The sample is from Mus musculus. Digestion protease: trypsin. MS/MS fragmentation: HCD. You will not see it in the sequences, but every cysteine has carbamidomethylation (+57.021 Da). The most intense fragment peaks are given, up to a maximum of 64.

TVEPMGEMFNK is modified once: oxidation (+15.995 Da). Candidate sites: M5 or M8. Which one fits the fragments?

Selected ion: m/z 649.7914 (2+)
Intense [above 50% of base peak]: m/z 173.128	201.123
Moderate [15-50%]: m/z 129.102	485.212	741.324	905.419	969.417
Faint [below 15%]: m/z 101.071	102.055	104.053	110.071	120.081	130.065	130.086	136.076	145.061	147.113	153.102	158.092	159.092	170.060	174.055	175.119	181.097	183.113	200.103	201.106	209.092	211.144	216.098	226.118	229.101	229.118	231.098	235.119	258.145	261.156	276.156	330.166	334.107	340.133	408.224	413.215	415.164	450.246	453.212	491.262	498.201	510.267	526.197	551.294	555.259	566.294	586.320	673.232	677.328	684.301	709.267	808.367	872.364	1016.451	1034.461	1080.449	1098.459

The site that agrees with y4 at 555.259, y5 at 684.301 and y6 at 741.324 is M8 and not M5. So it is M8: TVEPMGEM[Oxidation]FNK.

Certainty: 0.99
Marked peaks: [(102.055, "Imm-E"), (104.053, "Imm-M"), (120.081, "Imm-F"), (129.102, "y1-H2O"), (130.086, "y1-NH3"), (147.113, "y1"), (173.128, "a2"), (183.113, "b2-H2O"), (201.106, "internal PM-CO"), (201.123, "b2"), (229.101, "internal PM"), (229.118, "internal VE"), (261.156, "y2"), (330.166, "b3"), (334.107, "internal GEM[Oxidation]"), (408.224, "y3"), (415.164, "internal EPMG"), (453.212, "y8-CH4SO^2"), (485.212, "y8^2"), (491.262, "y4-CH4SO"), (555.259, "y4"), (677.328, "y6-CH4SO"), (684.301, "y5"), (709.267, "internal PMGEM[Oxidation]F"), (741.324, "y6"), (808.367, "y7-CH4SO"), (872.364, "y7"), (905.419, "y8-CH4SO"), (969.417, "y8"), (1034.461, "y9-CH4SO"), (1080.449, "y9-H2O"), (1098.459, "y9")]